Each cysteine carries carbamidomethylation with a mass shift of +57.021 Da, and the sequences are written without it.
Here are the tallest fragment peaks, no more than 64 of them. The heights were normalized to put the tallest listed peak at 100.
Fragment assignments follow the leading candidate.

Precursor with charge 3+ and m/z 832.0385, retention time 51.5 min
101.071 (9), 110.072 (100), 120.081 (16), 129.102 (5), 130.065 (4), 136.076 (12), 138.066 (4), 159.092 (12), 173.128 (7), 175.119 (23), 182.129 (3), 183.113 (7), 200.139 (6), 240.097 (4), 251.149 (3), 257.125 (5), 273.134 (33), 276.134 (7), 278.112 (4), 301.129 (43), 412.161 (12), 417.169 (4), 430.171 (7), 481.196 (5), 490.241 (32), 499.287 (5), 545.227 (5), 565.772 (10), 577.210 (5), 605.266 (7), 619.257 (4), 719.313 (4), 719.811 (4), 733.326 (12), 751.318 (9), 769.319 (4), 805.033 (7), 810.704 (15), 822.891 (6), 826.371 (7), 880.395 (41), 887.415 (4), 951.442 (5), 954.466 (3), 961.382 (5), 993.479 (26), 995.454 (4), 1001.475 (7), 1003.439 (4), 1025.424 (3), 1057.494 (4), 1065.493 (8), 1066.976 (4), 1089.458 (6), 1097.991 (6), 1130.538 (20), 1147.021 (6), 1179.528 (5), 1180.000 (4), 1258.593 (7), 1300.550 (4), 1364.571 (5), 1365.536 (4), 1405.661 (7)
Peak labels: 175.119 y1 +R; 490.241 y3 +WE; 605.266 y4 +D; 733.326 y5 +Q; 880.395 y6 +F; 993.479 y7 +L; 1130.538 y8 +H; 565.772 y8++; 1258.593 y9 +Q; 1405.661 y10 +F; 301.129 b2 +HY; 430.171 b3 +E; 577.210 b4 +M(ox); 417.169 b6++ +QQ; 961.382 b7 +Q; 481.196 b7++; 545.227 b8++ +Q; 1364.571 b10 +FQ; 751.318 b11++ +H; 412.161 b3-H2O; 273.134 a2; 810.704 precursor-CH4SO+++; 826.371 precursor-NH3+++; 251.149 int HL; 257.125 int QQ; 276.134 int QF; 101.071 immonium Q; 110.072 immonium H; 120.081 immonium F; 136.076 immonium Y; 159.092 immonium W
Possible peptides: {"HYEM(ox)QQQQFQHLFQDWER": "99%"}
Elemental formula: C111H152N32O33S; Precursor mass error: +0.7 ppm; Matched intensity: 76%; Protein match: YLP motif-containing protein 1 (Ylpm1, Q9R0I7); Protein positions: 404-421; Protein's organism: Mus musculus; Observed mass: 2493.094 Da

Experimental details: The sample was sourced from Mus musculus. Sample conditions: material: brain lysate; extract: RNA pulldown eluate (biotin elution). The proteins were cleaved with trypsin. Data acquired on Q Exactive HF.